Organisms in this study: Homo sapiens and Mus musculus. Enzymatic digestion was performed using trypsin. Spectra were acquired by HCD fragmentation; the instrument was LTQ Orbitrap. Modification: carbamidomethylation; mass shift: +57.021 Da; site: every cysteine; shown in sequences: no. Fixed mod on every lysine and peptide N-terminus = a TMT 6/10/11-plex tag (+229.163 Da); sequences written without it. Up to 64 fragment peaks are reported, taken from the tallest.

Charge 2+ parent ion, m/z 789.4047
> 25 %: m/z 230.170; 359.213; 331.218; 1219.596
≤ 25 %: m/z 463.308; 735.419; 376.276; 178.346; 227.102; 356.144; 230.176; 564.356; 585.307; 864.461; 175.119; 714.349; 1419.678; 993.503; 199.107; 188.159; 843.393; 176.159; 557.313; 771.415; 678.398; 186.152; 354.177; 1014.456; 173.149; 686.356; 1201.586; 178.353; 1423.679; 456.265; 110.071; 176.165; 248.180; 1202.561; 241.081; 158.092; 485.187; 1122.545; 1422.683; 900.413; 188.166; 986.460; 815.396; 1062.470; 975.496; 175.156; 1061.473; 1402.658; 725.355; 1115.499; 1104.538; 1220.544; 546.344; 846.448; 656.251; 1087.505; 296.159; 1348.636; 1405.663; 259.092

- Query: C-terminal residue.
  K = lysine.

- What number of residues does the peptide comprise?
  The peptide is 10 residues long.

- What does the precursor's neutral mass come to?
  M = (m/z − 1.00728) × 2 = 1576.795 Da.

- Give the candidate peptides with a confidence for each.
  EPEEEGNTSK
Probability: 0.99

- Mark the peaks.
  199.107: int(PE-CO); 227.102: int(PE); 230.170: tag ion; 241.081: int(EE-H2O); 259.092: int(EE); 331.218: a1; 356.144: int(PEE); 359.213: b1; 376.276: y1; 456.265: b2; 463.308: y2; 485.187: int(PEEE); 546.344: y3-H2O; 557.313: a3; 564.356: y3; 585.307: b3; 656.251: int(PEEEGN); 678.398: y4; 686.356: a4; 714.349: b4; 735.419: y5; 815.396: a5; 843.393: b5; 846.448: y6-H2O; 864.461: y6; 900.413: b6; 975.496: y7-H2O; 986.460: a7; 993.503: y7; 1014.456: b7; 1087.505: a8; 1104.538: y8-H2O; 1115.499: b8; 1122.545: y8; 1201.586: y9-H2O; 1219.596: y9

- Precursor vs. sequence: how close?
  Error in ppm: -2.4 (calculated m/z 789.4066).

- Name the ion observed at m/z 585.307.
  The ion b3 gives the peak at m/z 585.307; it corresponds to the first 3 residues (EPE), charge 1+.